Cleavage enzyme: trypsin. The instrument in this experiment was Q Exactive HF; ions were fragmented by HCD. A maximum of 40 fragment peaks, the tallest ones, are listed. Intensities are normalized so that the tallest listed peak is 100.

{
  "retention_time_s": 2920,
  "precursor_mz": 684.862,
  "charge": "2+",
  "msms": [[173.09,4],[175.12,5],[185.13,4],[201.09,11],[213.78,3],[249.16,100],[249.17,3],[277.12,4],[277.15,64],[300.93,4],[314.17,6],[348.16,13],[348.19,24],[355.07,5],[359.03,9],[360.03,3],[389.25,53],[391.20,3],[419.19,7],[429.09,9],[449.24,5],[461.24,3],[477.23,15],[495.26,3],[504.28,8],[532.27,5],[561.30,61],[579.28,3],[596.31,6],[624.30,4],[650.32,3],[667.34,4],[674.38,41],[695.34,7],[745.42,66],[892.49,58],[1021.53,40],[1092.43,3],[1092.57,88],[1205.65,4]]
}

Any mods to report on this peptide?
Yes. To report: hydroxyisobutyrylation on K10.

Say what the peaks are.
173.09 AE-CO internal, 175.12 y1, 185.13 LA internal, 201.09 AE internal, 249.16 a2, 277.12 EF internal, 277.15 b2, 314.17 LAE internal, 348.16 AEF internal, 348.19 b3, 389.25 y2, 419.19 AEFA internal, 449.24 a4, 461.24 LAEF internal, 477.23 b4, 504.28 y3, 561.30 y4, 596.31 a5, 624.30 b5, 667.34 a6, 674.38 y5, 695.34 b6, 745.42 y6, 892.49 y7, 1021.53 y8, 1092.57 y9, 1205.65 y10

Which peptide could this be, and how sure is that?
YLAEFAIGDK[+86.0368]R
Chance of being right: 90%

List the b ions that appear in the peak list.
b2, b3, b4, b5 and b6.

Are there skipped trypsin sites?
No missed cleavages.

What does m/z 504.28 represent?
mz=504.28; ion=y3; description=the last 3 residues (DKR), charge 1+

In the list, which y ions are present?
y1, y2, y3, y4, y5, y6, y7, y8, y9 and y10.